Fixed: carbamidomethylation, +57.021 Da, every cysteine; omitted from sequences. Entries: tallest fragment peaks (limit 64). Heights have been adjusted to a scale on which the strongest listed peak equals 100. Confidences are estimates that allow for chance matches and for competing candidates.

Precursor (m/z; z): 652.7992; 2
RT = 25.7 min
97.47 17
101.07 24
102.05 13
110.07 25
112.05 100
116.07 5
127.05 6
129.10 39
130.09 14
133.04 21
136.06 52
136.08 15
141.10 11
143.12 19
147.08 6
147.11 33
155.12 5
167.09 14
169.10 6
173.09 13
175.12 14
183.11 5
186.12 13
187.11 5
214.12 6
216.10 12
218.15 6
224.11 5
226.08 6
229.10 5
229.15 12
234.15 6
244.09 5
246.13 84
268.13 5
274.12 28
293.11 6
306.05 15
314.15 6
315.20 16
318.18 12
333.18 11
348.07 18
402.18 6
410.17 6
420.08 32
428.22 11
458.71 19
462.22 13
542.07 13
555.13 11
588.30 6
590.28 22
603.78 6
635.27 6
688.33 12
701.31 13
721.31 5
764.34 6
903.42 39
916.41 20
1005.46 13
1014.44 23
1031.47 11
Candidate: CLQGQQGAEADK
Confidence in the match: secure
Mods: only the fixed ones
Explained intensity: 39%
Backbone bonds with an ion: 6 of 11
Labelled peaks:
101.07,imm Q
102.05,imm E
129.10,y1-H2O+
130.09,y1-NH3+
133.04,a1+
147.11,y1+
246.13,a2+
274.12,b2+
314.15,int(QGQ)
333.18,y3+
402.18,b3+
462.22,y4+
590.28,y6+
701.31,y7-NH3+
903.42,y9+
1014.44,y10-NH3+
1031.47,y10+

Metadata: The sample was obtained from Mus musculus. Conditions of this sample: genotype: wild type. Protease: trypsin. For these measurements the instrument was Q Exactive Plus and fragmentation was done by HCD.